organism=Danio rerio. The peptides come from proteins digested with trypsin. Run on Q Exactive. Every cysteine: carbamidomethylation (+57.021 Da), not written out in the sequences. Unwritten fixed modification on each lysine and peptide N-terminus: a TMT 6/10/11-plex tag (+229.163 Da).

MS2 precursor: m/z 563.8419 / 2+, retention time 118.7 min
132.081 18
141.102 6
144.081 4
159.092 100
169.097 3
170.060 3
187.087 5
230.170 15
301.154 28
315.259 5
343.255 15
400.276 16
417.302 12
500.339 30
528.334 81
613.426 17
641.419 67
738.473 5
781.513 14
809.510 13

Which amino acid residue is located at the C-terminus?
Residue: leucine or isoleucine (L/I).

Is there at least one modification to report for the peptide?
None.

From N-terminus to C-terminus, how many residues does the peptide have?
The peptide has 8 residues.

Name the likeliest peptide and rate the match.
LGQLPAWL
P(correct): 99%

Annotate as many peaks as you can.
b1 at 343.255 | b2 at 400.276 | b3 at 528.334 | b4 at 641.419 | b5 at 738.473 | b6 at 809.510 | a1 at 315.259 | a3 at 500.339 | a4 at 613.426 | a6 at 781.513 | internal PA-CO at 141.102 | internal PA at 169.097 | imm W at 159.092 | tag ion at 230.170

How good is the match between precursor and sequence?
With a calculated m/z of 563.8447, the error comes to -5.0 ppm.

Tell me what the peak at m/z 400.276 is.
The peak at m/z 400.276 comes from b2, that is, the first 2 residues (LG), charge 1+.

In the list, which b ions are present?
b1, b2, b3, b4, b5 and b6.